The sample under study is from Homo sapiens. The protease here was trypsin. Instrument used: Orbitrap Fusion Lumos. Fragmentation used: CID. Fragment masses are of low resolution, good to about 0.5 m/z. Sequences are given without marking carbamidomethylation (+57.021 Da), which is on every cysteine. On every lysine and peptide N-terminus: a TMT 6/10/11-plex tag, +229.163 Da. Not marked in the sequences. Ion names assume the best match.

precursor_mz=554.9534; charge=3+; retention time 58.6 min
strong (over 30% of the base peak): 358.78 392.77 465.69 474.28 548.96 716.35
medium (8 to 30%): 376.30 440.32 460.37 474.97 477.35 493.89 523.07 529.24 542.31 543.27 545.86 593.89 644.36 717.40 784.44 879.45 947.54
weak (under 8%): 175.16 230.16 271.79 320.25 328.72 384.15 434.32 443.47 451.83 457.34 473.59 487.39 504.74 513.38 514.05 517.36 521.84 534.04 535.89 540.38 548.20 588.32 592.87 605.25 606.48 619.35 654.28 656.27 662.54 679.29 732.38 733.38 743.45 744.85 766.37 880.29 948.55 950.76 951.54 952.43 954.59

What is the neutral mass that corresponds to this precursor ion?
The value is 1661.838 Da, the product of (m/z − 1.00728) and 3.

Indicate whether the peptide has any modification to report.
None to report.

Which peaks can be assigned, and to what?
175.16 y1 +R; 548.20 y4 +ELM; 619.35 y5 +A; 716.35 y6 +P; 358.78 y6^2+; 879.45 y7 +Y; 440.32 y7^2+; 542.31 b3 +SPQ; 656.27 b4 +N; 784.44 b5 +Q; 392.77 b5^2+; 947.54 b6 +Y; 474.28 b6^2+; 523.07 b7^2+ +P; 744.85 b11^2+; 465.69 b6-H2O^2+ or b6-NH3^2+; 548.96 precursor-H2O^3+; 717.40 y6 isotope; 880.29 y7 isotope; 948.55 b6 isotope

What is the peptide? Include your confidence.
SPQNQYPAELMR (prob. 99%)

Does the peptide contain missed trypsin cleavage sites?
Count: 0.